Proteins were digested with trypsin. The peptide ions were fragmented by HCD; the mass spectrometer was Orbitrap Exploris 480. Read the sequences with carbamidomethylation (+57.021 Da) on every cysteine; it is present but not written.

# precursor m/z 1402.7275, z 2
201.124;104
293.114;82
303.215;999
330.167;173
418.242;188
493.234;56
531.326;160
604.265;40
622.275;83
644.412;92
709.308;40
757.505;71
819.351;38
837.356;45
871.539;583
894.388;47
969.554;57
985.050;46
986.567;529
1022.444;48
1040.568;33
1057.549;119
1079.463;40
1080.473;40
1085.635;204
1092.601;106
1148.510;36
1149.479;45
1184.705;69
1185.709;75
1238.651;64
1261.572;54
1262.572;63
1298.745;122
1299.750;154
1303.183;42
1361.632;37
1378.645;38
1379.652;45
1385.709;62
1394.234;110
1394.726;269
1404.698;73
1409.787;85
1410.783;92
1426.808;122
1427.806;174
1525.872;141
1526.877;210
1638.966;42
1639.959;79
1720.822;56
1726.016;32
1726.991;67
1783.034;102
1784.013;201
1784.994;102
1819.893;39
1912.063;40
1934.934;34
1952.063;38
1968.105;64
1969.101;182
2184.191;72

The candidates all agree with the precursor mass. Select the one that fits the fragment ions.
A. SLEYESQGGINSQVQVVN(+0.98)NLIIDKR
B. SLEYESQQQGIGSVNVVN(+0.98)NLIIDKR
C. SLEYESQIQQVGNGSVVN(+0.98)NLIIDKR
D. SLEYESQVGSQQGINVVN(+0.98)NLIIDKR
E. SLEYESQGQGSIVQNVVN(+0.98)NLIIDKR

Choice E (SLEYESQGQGSIVQNVVN(+0.98)NLIIDKR).

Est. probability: 98%
Peak identities:
m/z 303.215: y2
m/z 871.539: y7
m/z 986.567: y8
m/z 1526.877: y13 isotope
m/z 1085.635: y9
m/z 418.242: y3
m/z 1427.806: y12 isotope
m/z 330.167: b3
m/z 531.326: y4
m/z 1299.750: y11 isotope
m/z 1525.872: y13
m/z 1298.745: y11
m/z 1426.808: y12
m/z 201.124: b2
m/z 1783.034: y16
m/z 1410.783: y12-17 isotope
m/z 644.412: y5
m/z 1409.787: y12-17
m/z 622.275: b5
m/z 293.114: int(EY)
m/z 1639.959: y14 isotope
m/z 1185.709: y10 isotope
m/z 757.505: y6
m/z 1184.705: y10
m/z 1968.105: y18
m/z 1262.572: b12-17
m/z 493.234: b4
m/z 1261.572: b12-18
m/z 1022.444: b9
m/z 894.388: b8
m/z 837.356: b7
m/z 1149.479: b11-17
m/z 1379.652: b13 isotope
m/z 1638.966: y14
m/z 1080.473: b10 isotope
m/z 709.308: b6
m/z 604.265: b5-18
m/z 1079.463: b10
m/z 1378.645: b13
m/z 819.351: b7-18
m/z 1361.632: b13-17